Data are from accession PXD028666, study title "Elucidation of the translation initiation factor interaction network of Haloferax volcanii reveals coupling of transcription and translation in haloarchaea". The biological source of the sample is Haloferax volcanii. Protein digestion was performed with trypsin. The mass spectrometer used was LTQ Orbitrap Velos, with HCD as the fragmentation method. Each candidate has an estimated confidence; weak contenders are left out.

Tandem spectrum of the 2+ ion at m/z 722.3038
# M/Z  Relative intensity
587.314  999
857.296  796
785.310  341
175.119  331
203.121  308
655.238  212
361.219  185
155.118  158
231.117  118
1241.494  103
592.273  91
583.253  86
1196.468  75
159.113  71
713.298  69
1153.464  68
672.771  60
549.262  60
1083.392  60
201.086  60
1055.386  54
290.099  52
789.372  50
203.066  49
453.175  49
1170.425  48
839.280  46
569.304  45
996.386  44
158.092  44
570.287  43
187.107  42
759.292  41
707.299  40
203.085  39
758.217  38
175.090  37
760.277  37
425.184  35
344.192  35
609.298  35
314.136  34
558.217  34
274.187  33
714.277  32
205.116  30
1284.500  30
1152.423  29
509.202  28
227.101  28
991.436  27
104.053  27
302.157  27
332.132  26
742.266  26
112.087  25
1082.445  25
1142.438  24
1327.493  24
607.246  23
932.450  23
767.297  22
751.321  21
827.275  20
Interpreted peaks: {"immonium M": 104.053, "immonium R-NH3": 112.087, "y1-NH3": 158.092, "int(SV-CO)": 159.113, "int(MA-CO)": 175.090, "y1": 175.119, "int(SV)": 187.107, "int(SD)": 203.066, "int(MA)": 203.085, "a2": 203.121, "int(PE)": 227.101, "b2": 231.117, "y2": 274.187, "int(SDS)": 290.099, "b3": 302.157, "int(PES)": 314.136, "y3-NH3": 344.192, "y3": 361.219, "a4": 425.184, "b4": 453.175, "y5-H2O": 569.304, "y5-NH3": 570.287, "y5": 587.314, "y11(2+)": 607.246, "b6": 655.238, "y12(2+)": 672.771, "prec-H2O(2+)": 713.298, "a7": 714.277, "b7": 742.266, "y7": 789.372, "b8-H2O": 839.280, "b8": 857.296, "y9": 991.436, "b10": 1083.392, "b11-H2O": 1152.423, "b11": 1170.425, "y11-NH3": 1196.468, "y12-NH3": 1327.493}
Putative IDs:
* VMAESDSDPESVR + a sodium ion in place of a proton (+21.982 Da) (site open) | good
Measured neutral mass: 1442.593 Da